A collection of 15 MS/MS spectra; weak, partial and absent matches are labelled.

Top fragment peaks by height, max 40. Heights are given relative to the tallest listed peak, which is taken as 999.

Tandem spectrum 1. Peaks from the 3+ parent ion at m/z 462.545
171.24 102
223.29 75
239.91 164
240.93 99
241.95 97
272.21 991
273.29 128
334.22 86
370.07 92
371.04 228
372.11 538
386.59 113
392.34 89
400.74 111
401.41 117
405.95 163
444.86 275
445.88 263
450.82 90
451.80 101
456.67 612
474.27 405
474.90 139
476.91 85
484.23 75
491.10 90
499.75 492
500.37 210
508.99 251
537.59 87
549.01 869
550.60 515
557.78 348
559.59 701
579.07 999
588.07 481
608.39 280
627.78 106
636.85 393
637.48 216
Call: LGTS[Phospho]FNEREPR (confidence 0.70); or LGT[Phospho]SFNEREPR (confidence 0.30)
Fragment ions for the first candidate:
272.21,y2 or b3
549.01,b9-H2O(2+) or y8-H2O(2+)
559.59,y9-H3PO4(2+)
456.67,parent-H2O(3+)
588.07,y10-H3PO4(2+)
474.27,y7(2+)
636.85,y10(2+)
557.78,y8(2+) or b9(2+)
608.39,y9(2+)
508.99,b9-H3PO4(2+) or y8-H3PO4(2+)
401.41,y3
400.74,y6(2+)
171.24,b2
484.23,b8-H2O(2+)

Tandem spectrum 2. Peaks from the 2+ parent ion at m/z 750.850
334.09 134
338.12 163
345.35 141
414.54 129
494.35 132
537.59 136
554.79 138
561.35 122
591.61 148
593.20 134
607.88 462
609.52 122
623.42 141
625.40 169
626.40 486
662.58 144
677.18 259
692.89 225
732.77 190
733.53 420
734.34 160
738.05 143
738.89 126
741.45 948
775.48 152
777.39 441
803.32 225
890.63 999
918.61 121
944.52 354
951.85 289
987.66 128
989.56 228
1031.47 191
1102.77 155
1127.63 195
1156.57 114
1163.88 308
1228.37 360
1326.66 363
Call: AVS[Phospho]SSVLDTSEGIR (confidence 0.80); or AVSS[Phospho]SVLDTSEGIR (confidence 0.10)
Fragment ions for the first candidate:
890.63,y8
741.45,b8-H3PO4
626.40,b7-H3PO4
777.39,y7
1326.66,b13
1163.88,y11
989.56,y9
338.12,b3
662.58,y6
345.35,y3
593.20,b6-H2O
494.35,b5-H2O
561.35,y5
1156.57,b11

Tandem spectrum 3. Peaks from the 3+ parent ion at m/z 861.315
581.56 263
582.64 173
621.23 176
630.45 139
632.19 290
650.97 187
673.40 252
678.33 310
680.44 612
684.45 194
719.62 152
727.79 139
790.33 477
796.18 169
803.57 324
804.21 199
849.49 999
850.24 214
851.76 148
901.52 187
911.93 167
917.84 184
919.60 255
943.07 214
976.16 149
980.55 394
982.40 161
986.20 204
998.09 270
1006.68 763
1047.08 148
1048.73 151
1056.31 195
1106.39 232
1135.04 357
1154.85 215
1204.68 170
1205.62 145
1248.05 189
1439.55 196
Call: GAANGTVGNTS[Phospho]DGS[Phospho]AGGEDGDEDNVR (confidence 0.25); or GAANGTVGNT[Phospho]SDGS[Phospho]AGGEDGDEDNVR (confidence 0.25); or GAANGT[Phospho]VGNTSDGS[Phospho]AGGEDGDEDNVR (confidence 0.15); or GAANGTVGNT[Phospho]S[Phospho]DGSAGGEDGDEDNVR (confidence 0.10)
Fragment ions for the first candidate:
1006.68,y19(2+)
680.44,y14-H3PO4(2+)
1135.04,y22(2+)
632.19,y5
1106.39,y21(2+)
1154.85,b24(2+)
804.21,y7
1056.31,y20(2+)
1204.68,b25(2+)
911.93,y17-H2O(2+)
982.40,a11
1048.73,b23-H3PO4(2+)
976.16,b21(2+)

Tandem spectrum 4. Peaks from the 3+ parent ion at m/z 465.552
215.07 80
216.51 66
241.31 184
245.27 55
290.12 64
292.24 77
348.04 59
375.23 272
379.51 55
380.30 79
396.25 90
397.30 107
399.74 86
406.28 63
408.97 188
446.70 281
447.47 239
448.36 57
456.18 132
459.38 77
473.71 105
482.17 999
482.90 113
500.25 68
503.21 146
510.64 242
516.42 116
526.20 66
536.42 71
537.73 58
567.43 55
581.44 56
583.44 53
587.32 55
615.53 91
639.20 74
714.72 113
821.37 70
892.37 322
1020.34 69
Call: S[Phospho]PSPGPAFAAGISR (confidence 0.45); or SPS[Phospho]PGPAFAAGISR (confidence 0.45)
Fragment ions for the first candidate:
482.17,b10(2+)
892.37,b9
446.70,b9(2+)
375.23,y3
510.64,b11(2+)
503.21,y5
821.37,b8
1020.34,b11
567.43,b12(2+)

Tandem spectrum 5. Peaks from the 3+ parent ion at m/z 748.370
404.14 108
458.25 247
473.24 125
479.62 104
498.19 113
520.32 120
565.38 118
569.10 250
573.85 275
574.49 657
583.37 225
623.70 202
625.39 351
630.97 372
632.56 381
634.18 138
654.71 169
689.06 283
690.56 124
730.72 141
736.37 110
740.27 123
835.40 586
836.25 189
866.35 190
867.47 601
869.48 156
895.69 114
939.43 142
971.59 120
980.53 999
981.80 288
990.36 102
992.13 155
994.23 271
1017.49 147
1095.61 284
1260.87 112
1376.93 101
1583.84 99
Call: GLLLTQLQLPATYQEGPS[Phospho]SF (confidence 0.50); or GLLLTQLQLPATYQEGPSS[Phospho]F (confidence 0.35)
Fragment ions for the first candidate:
980.53,b9
574.49,b11(2+) or y5
867.47,b8
835.40,b15(2+)
625.39,b12(2+)
994.23,y8
498.19,b5
990.36,b19-H3PO4(2+)

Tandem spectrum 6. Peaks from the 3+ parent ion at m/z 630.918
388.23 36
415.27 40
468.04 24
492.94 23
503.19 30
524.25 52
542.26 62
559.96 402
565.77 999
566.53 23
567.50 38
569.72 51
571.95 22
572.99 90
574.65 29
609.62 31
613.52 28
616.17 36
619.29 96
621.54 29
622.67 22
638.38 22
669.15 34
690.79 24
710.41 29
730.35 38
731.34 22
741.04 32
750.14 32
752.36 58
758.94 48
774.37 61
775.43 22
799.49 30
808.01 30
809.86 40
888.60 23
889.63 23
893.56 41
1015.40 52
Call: IYS[Phospho]RS[Phospho]PSSTNNSFDR (confidence 0.25); or IYSRS[Phospho]PSS[Phospho]TNNSFDR (confidence 0.15); or IYSRS[Phospho]PS[Phospho]STNNSFDR (confidence 0.15); or IYSRS[Phospho]PSST[Phospho]NNSFDR (confidence 0.10)
Fragment ions for the first candidate:
524.25,y4
758.94,y13-H3PO4(2+)
809.86,b14-H3PO4(2+)
808.01,y13(2+)
638.38,y5

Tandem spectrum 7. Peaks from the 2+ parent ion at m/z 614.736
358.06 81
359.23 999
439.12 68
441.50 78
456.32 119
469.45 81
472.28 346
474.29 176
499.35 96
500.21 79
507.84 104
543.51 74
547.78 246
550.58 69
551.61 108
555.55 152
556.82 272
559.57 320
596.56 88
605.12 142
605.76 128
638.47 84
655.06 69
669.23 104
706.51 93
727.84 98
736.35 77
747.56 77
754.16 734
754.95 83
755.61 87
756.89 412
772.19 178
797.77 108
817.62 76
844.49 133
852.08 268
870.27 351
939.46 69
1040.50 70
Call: S[Phospho]TS[Phospho]SFSLPSR (confidence 0.20); or S[Phospho]TSS[Phospho]FSLPSR (confidence 0.20); or STS[Phospho]S[Phospho]FSLPSR (confidence 0.15); or ST[Phospho]SS[Phospho]FSLPSR (confidence 0.10)
Fragment ions for the first candidate:
359.23,y3
870.27,b7
472.28,y4
559.57,y5
772.19,b7-H3PO4
605.76,parent-H2O(2+)
706.51,y6
939.46,a8

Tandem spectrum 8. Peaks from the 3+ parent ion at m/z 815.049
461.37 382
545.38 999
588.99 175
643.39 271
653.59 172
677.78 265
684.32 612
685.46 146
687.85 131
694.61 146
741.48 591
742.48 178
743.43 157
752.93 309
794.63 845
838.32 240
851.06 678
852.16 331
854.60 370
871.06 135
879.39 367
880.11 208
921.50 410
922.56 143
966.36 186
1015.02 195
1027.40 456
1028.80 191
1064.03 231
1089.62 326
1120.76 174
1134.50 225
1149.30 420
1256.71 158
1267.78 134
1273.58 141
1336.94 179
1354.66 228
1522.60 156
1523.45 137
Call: TPGPGLS[Phospho]PVSFFSPAPT[Phospho]PTGAGIK (confidence 0.40); or T[Phospho]PGPGLSPVSFFSPAPT[Phospho]PTGAGIK (confidence 0.15)
Fragment ions for the first candidate:
545.38,y11(2+)
1149.30,b23(2+)
921.50,y9
461.37,y9(2+)
1089.62,y11
752.93,b15-H2O(2+)
643.39,y7
677.78,b13(2+) or b14-H3PO4(2+)
1064.03,b21(2+)
1354.66,b13
1015.02,b21-H3PO4(2+)
1028.80,b20(2+)
588.99,y12(2+)
1120.76,b11
1256.71,b13-H3PO4
1522.60,b15
922.56,y9 isotope
1523.45,b15 isotope
1267.78,b12

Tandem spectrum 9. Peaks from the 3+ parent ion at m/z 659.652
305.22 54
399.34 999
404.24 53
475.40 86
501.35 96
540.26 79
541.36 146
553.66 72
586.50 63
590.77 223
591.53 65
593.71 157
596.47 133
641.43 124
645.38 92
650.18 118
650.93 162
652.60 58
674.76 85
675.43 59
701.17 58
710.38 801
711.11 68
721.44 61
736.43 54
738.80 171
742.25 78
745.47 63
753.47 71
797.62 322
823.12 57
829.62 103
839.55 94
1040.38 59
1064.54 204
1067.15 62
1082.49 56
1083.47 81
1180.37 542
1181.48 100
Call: LSQVASS[Phospho]QEGLPAAGPASAR (confidence 0.35); or LS[Phospho]QVASSQEGLPAAGPASAR (confidence 0.30); or LSQVAS[Phospho]SQEGLPAAGPASAR (confidence 0.25)
Fragment ions for the first candidate:
399.34,y9(2+)
710.38,b14(2+)
1180.37,b11
797.62,y9
590.77,b11(2+) or b12-H3PO4(2+)
738.80,b16-H3PO4(2+) or b15(2+)
541.36,y6-NH3
1181.48,b11 isotope
501.35,y5
475.40,y11-H2O(2+)
674.76,b13(2+)
753.47,b7
586.50,b6
823.12,b17(2+)
1082.49,b11-H3PO4
736.43,b7-NH3
404.24,y4

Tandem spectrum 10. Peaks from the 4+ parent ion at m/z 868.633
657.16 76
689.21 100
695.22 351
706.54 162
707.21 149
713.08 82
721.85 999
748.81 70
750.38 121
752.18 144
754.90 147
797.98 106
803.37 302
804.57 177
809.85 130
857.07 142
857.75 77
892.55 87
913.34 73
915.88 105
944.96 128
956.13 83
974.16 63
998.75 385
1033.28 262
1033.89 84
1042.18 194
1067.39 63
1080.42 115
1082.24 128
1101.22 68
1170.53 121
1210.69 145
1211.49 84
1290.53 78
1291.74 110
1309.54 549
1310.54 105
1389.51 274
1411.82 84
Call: VPM[Oxidation]S[Phospho]PVGSDDEVPS[Phospho]DAEGDVPVVGIRPSGGAFR (confidence 0.60); or VPM[Oxidation]S[Phospho]PVGS[Phospho]DDEVPSDAEGDVPVVGIRPSGGAFR (confidence 0.25)
Fragment ions for the first candidate:
721.85,y21(3+)
1309.54,b12
706.54,y14(2+)
707.21,b6
857.07,y17(2+)
1082.24,y21(2+)
944.96,b17(2+)
1080.42,b20(2+) or b21-H3PO4(2+)
797.98,y23(3+)
1310.54,b12 isotope
689.21,b6-H2O or y21-H3PO4(3+)
892.55,y18(2+)
1033.89,y20(2+)
1411.82,y14

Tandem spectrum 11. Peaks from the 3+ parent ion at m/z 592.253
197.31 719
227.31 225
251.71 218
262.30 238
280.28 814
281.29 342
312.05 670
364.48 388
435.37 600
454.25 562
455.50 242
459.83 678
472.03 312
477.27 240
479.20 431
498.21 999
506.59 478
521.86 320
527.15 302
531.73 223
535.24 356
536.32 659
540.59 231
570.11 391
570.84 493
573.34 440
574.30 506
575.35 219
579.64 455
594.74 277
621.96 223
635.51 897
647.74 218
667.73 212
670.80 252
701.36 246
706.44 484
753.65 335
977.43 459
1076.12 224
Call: S[Phospho]FSSVGNT[Phospho]EASLFLR (confidence 0.25); or SFS[Phospho]SVGNT[Phospho]EASLFLR (confidence 0.20); or SFSS[Phospho]VGNT[Phospho]EASLFLR (confidence 0.15); or S[Phospho]FS[Phospho]SVGNTEASLFLR (confidence 0.10)
Fragment ions for the first candidate:
635.51,y5
435.37,y3
570.84,b10(2+)
706.44,y6
535.24,b9(2+)
521.86,b10-H3PO4(2+)
594.74,y10(2+) or y11-H3PO4(2+)
670.80,b12(2+)
621.96,b12-H3PO4(2+)

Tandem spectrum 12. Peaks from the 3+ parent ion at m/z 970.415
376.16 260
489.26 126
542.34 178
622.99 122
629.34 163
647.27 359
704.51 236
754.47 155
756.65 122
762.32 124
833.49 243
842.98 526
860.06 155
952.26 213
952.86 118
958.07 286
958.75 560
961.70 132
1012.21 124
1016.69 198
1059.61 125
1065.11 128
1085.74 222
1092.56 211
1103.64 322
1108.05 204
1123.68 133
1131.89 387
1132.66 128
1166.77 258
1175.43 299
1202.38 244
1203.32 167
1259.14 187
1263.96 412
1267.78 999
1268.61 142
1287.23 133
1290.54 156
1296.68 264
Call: S[Phospho]GYGSASGLASM[Oxidation]GEAGADGGAAGGGLGSALGGSR (confidence 0.15); or SGYGSASGLAS[Phospho]M[Oxidation]GEAGADGGAAGGGLGSALGGSR (confidence 0.15); or SGYGS[Phospho]ASGLASM[Oxidation]GEAGADGGAAGGGLGSALGGSR (confidence 0.15); or SGYGSAS[Phospho]GLASM[Oxidation]GEAGADGGAAGGGLGSALGGSR (confidence 0.15)
Fragment ions for the first candidate:
1267.78,b30(2+)
1131.89,b27(2+)
647.27,y7
1103.64,b26(2+)
1175.43,b28(2+)
376.16,y4
833.49,b18(2+) or b10-H3PO4
704.51,y8
542.34,y6-H2O
629.34,y7-H2O
1287.23,b31-H2O(2+)
961.70,b22(2+)
489.26,y5
1059.61,y13
762.32,b9-H3PO4
622.99,y16(2+)

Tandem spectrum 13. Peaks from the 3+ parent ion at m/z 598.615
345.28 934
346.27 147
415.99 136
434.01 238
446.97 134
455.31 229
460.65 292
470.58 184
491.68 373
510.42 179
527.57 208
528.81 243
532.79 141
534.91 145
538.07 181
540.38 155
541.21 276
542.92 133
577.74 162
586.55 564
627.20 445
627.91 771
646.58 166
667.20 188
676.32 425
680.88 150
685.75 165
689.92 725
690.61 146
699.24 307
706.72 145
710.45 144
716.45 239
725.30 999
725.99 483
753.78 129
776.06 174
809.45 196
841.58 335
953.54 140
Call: STEPQPS[Phospho]ASATAAVATPK (confidence 0.45); or STEPQPSAS[Phospho]ATAAVATPK (confidence 0.15); or STEPQPSASAT[Phospho]AAVATPK (confidence 0.10); or S[Phospho]TEPQPSASATAAVATPK (confidence 0.10)
Fragment ions for the first candidate:
725.30,b15(2+)
345.28,y3
689.92,b14(2+)
586.55,y6
676.32,b15-H3PO4(2+)
528.81,y12-H3PO4(2+)
716.45,b15-H2O(2+)
776.06,b16(2+)
577.74,y12(2+)
680.88,b14-H2O(2+)
690.61,y14(2+)

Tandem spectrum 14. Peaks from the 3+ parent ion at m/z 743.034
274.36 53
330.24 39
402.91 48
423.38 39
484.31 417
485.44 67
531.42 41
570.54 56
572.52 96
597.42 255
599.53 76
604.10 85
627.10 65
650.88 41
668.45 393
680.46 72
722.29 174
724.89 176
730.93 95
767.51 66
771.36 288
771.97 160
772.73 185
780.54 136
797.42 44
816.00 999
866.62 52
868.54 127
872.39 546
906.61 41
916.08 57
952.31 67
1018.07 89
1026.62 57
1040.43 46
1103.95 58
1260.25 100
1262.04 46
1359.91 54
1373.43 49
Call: AIASY[Phospho]TDDLDDVTVALPLVR (confidence 0.40); or AIAS[Phospho]YTDDLDDVTVALPLVR (confidence 0.40); or AIASYT[Phospho]DDLDDVTVALPLVR (confidence 0.10)
Fragment ions for the first candidate:
816.00,b15(2+)
872.39,b16(2+)
484.31,y4
668.45,y6
771.36,y14(2+) or b14-H2O(2+)
597.42,y5
722.29,b13-H2O(2+) or b13-NH3(2+)
780.54,b14(2+)
868.54,y8
730.93,b13(2+)
1018.07,b19-H2O(2+)
599.53,y11(2+)
680.46,b12(2+)
485.44,y4 isotope
767.51,y7
274.36,y2

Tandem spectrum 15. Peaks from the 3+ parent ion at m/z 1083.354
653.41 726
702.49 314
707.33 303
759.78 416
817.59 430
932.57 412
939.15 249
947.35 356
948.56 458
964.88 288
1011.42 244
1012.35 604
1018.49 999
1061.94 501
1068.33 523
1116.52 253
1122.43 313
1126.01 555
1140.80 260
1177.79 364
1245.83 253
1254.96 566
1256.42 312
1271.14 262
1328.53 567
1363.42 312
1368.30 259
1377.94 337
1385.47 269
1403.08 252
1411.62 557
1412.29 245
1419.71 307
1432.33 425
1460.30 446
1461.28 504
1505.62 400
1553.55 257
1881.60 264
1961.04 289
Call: AAADS[Phospho]DEEEEEEDDDDDS[Phospho]YHNPDQYGK (confidence 0.65); or AAADS[Phospho]DEEEEEEDDDDDSY[Phospho]HNPDQYGK (confidence 0.30)
Fragment ions for the first candidate:
653.41,y11-H3PO4(2+)
1012.35,y24(3+) or y17-H3PO4(2+)
1328.53,b23-H3PO4(2+)
1254.96,y20(2+)
1411.62,y23-H3PO4(2+)
1126.01,y18(2+)
1460.30,y23(2+)
817.59,y13(2+)
932.57,y15(2+)
1256.42,b11
707.33,y6
1385.47,b12
1271.14,b22-H3PO4(2+) or b21(2+)
1553.55,y25(2+)
1245.83,y20-H2O(2+)

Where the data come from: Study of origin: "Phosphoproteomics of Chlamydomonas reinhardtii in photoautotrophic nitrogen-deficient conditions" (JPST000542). The study asks which phosphorylation events depend on the kinase TAR1 in Chlamydomonas reinhardtii under photoautotrophic nitrogen-deficient conditions with air containing 5% CO2. Wild type, the tar1-1 mutant and a third line (C1, probably a complemented line) were sampled at 0, 0.5 and 6 h, with four replicates each, for phosphoproteomics. Enzymatic digestion was performed using trypsin. The instrument used was LTQ Orbitrap. Fragments were measured at unit resolution, so match them within 0.5 m/z.